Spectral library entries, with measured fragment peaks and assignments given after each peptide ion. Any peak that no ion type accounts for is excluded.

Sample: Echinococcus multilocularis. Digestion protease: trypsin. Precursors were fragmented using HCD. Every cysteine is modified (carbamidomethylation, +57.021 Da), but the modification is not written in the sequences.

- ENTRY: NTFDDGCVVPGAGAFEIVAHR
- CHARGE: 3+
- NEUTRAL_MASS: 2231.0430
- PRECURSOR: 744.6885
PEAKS
155.081 (rel. 135) int PG
171.113 (rel. 39) int VA
175.119 (rel. 276) y1
188.103 (rel. 236) a2
198.088 (rel. 104) b2-H2O
216.099 (rel. 226) b2
218.060 (rel. 50) int GC
221.128 (rel. 76) int TF-CO
226.118 (rel. 171) int PGA
232.112 (rel. 44) int CV-CO
249.122 (rel. 41) int TF
260.107 (rel. 55) int CV
283.139 (rel. 111) int PGAG
312.176 (rel. 74) y2
317.127 (rel. 111) int GCV
333.087 (rel. 91) int DGC
345.157 (rel. 73) b3-H2O
354.178 (rel. 95) int PGAGA
383.214 (rel. 144) y3
432.153 (rel. 42) int DGCV
448.112 (rel. 58) int DDGC
482.283 (rel. 139) y4
595.367 (rel. 173) y5
612.827 (rel. 479) y12++
662.358 (rel. 53) y13++
724.406 (rel. 163) y6
792.260 (rel. 47) b7-H2O
810.268 (rel. 44) b7
871.477 (rel. 260) y7
891.329 (rel. 39) b8-H2O
892.317 (rel. 39) b8-NH3
942.505 (rel. 70) y8
999.537 (rel. 224) y9
1070.560 (rel. 62) y10
1127.594 (rel. 159) y11
1207.625 (rel. 49) y12-NH3
1224.646 (rel. 1000) y12
1323.705 (rel. 70) y13
Match confidence: firm, 99%

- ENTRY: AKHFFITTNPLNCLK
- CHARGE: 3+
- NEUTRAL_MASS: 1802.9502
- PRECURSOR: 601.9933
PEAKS
129.103 (rel. 989) y1-H2O
130.087 (rel. 306) y1-NH3
147.113 (rel. 379) y1
183.149 (rel. 404) int PL-CO
197.129 (rel. 149) int IT-H2O
200.140 (rel. 182) b2
211.144 (rel. 186) int PL
215.140 (rel. 144) int IT
216.099 (rel. 190) int TN
228.134 (rel. 166) int LN
257.140 (rel. 182) int HF-CO
260.197 (rel. 136) y2
275.081 (rel. 221) int NC
285.135 (rel. 441) int HF
295.145 (rel. 155) int FF
319.187 (rel. 177) b3-H2O
325.188 (rel. 304) int NPL
388.166 (rel. 269) int LNC
420.228 (rel. 460) y3
432.202 (rel. 241) int HFF
484.267 (rel. 202) b4
485.218 (rel. 263) int PLNC
517.244 (rel. 218) y4-NH3
534.272 (rel. 1000) y4
545.285 (rel. 187) int HFFI
570.309 (rel. 152) b10-H2O++
631.335 (rel. 224) b5
647.355 (rel. 535) y5
727.386 (rel. 192) b6-NH3
858.445 (rel. 367) y7
1060.552 (rel. 143) b9
Match confidence: firm, 99%